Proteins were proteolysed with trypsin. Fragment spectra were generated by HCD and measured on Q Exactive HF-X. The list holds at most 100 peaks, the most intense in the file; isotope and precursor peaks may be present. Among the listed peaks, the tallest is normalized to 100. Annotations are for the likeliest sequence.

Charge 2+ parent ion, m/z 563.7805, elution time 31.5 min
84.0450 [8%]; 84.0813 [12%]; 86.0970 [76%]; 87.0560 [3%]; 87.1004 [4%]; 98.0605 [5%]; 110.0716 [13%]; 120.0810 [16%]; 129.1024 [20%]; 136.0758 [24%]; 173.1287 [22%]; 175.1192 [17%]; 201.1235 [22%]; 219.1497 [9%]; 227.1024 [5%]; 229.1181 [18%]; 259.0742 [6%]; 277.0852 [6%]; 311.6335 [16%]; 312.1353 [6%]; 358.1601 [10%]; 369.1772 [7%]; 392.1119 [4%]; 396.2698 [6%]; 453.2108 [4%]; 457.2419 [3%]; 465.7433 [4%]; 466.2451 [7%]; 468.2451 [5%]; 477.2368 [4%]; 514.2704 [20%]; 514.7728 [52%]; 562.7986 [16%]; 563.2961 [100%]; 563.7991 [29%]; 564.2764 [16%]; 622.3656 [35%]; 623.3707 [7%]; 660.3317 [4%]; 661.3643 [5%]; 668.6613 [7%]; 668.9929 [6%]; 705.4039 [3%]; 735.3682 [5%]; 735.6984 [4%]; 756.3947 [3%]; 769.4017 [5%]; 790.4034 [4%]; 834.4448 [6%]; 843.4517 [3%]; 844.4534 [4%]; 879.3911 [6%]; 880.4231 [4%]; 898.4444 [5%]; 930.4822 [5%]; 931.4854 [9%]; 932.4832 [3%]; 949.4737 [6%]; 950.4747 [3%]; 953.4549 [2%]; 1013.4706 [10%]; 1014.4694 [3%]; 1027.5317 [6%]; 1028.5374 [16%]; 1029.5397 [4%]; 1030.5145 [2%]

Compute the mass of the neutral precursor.
1125.546 Da; that is (m/z − 1.00728) times 2.

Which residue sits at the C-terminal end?
Lysine (K).

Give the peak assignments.
396.2698 -> y4; 622.3656 -> y6; 769.4017 -> y7; 898.4444 -> y8; 1013.4706 -> y9; 229.1181 -> b2; 358.1601 -> b3; 705.4039 -> y7-CH4SO; 834.4448 -> y8-CH4SO; 949.4737 -> y9-CH4SO; 201.1235 -> a2; 369.1772 -> internal PEAA; 392.1119 -> internal DEM[+15.9949]; 468.2451 -> internal PEAAV; 84.0450 -> E-H2O immonium; 86.0970 -> L/I immonium; 87.1004 -> L/I immonium iso1; 623.3707 -> y6 iso1; 950.4747 -> y9-CH4SO iso1; 1014.4694 -> y9 iso1

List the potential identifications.
1. IDEM[+15.9949]PEAAVK[+8.0142] 99%

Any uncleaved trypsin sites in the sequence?
Zero.

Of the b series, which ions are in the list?
b2 and b3.

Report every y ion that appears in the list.
y4, y6, y7, y8 and y9.